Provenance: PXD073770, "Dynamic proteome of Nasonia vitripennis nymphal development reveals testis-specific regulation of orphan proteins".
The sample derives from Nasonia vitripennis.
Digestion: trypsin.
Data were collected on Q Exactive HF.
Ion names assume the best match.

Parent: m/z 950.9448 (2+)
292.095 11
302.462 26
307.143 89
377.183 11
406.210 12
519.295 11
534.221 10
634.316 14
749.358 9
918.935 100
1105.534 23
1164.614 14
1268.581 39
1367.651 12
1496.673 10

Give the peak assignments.
b3 292.095, y2 307.143, int(VYN) 377.183, y3 406.210, y4 519.295, b5 534.221, y5 634.316, y6 749.358, parent-CH4SO++ 918.935, y9 1105.534, y10 1268.581, y11 1367.651

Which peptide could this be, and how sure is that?
SM(+15.99)GLEVYNKNDDLVC(+57.02)K (0.99)

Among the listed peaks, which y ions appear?
y2, y3, y4, y5, y6, y9, y10 and y11.

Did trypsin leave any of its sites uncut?
No cut occurred after K9, so the count is 1.

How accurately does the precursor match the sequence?
Since the calculated m/z is 950.9426, the error works out to +2.3 ppm.

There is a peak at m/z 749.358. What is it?
Peak at m/z 749.358, assigned y6: the last 6 residues (DDLVCK), charge 1+.